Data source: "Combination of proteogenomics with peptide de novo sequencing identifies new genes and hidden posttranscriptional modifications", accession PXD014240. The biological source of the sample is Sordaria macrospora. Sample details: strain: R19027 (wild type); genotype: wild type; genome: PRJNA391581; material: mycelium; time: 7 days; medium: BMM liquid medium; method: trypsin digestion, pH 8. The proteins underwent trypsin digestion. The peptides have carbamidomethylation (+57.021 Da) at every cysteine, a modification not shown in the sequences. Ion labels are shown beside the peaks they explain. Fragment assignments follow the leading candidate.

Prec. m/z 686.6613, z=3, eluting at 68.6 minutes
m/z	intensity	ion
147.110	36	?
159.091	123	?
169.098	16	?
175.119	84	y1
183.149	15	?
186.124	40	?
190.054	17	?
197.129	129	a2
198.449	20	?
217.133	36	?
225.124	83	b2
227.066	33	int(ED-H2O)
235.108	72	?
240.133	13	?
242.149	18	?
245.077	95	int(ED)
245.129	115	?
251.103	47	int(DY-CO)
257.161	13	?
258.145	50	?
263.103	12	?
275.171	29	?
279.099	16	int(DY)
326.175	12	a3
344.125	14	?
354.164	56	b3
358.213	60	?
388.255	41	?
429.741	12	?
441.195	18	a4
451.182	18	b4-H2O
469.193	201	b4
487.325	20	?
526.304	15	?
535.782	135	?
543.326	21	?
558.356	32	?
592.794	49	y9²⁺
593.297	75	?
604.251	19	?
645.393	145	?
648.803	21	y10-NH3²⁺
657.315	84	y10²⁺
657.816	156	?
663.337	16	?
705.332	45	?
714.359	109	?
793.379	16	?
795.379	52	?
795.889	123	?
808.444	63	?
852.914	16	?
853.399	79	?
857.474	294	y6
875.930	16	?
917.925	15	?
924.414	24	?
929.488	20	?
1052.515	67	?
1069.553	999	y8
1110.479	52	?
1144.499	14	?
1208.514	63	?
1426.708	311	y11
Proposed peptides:
1. [Gln->pyro-Glu]-QLEDYLEDPDFEIHRR 90%
Theoretical neutral mass: 2056.9490 Da
Matched intensity: 54%
Backbone bonds with an ion: 9 of 15
Taxon: Sordaria macrospora
Measured neutral mass: 2056.962 Da
Probable co-eluting peptide: DFGEMEALMSDK (2+), giving b2 263.103, y5 593.297, y7 793.379, y8 924.414, y10 1110.479